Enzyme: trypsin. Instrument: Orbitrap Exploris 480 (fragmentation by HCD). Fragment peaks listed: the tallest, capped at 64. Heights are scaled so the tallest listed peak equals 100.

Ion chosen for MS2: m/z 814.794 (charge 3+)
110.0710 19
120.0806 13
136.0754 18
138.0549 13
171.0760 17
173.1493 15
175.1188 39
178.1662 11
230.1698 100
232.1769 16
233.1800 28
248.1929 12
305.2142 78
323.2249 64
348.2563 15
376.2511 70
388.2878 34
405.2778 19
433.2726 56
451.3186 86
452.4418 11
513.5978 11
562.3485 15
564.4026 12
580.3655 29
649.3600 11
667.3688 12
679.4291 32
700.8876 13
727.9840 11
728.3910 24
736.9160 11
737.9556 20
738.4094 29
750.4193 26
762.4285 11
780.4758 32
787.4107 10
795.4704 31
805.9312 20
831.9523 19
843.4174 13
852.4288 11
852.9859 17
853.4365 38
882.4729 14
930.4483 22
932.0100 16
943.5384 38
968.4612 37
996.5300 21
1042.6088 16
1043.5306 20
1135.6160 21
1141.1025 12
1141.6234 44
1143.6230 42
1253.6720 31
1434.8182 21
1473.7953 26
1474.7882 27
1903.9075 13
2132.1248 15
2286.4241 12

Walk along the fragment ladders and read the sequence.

A precursor at m/z 814.794 with charge 3+ means a neutral mass of 2441.360 Da.

Beginning at water plus a proton (19.018), read the y ions from the C-terminus:
y1 451.3186: +432.3008 = K(+304.21)
y2 580.3655: +129.0469 = E
y3 679.4291: +99.0636 = V
y4 780.4758: +101.0467 = T
y5 943.5384: +163.0626 = Y
y6 1042.6088: +99.0704 = V
Last y ion to MH+: 1399.76 = a stretch that the mass alone does not identify

b series, N-terminal end first, starting from the mass of a proton (1.007):
b1 433.2726: +432.2653 = Q with the terminal +304.21
b3 667.3688: +234.0962 = perhaps A + Y, or F + S, or H + P (order unknown)
b4 738.4094: +71.0406 = A
b5 853.4365: +115.0271 = maybe D
b6 968.4612: +115.0247 = D

Joining the ladders at b 968.4612 and y 1042.6088: 432.30 = K(+304.21)

Partial sequence: [TMTpro]-Q(234.0962 Da)A(115.0271 Da)DK[TMTpro]VYTVEK[TMTpro].

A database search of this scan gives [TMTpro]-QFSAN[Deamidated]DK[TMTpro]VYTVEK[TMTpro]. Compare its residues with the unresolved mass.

- FS: calculated 234.100, observed 234.0962
- N[Deamidated]: calculated 115.027, observed 115.0271
The peptide's calculated mass is 2441.362 Da.

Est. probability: 99%
Matched peaks:
451.3186 → y1
580.3655 → y2
679.4291 → y3
780.4758 → y4
943.5384 → y5
1042.6088 → y6
737.9556 → y7^2+
795.4704 → y8^2+
852.9859 → y9^2+
433.2726 → b1
667.3688 → b3
738.4094 → b4
853.4365 → b5
968.4612 → b6
700.8876 → b7^2+
750.4193 → b8^2+
831.9523 → b9^2+
882.4729 → b10^2+
932.0100 → b11^2+
996.5300 → b12^2+
562.3485 → y2-H2O
649.3600 → b3-H2O
405.2778 → a1
762.4285 → int(N[Deamidated]DK[TMTpro]V)
120.0806 → immonium F
136.0754 → immonium Y
305.2142 → tag ion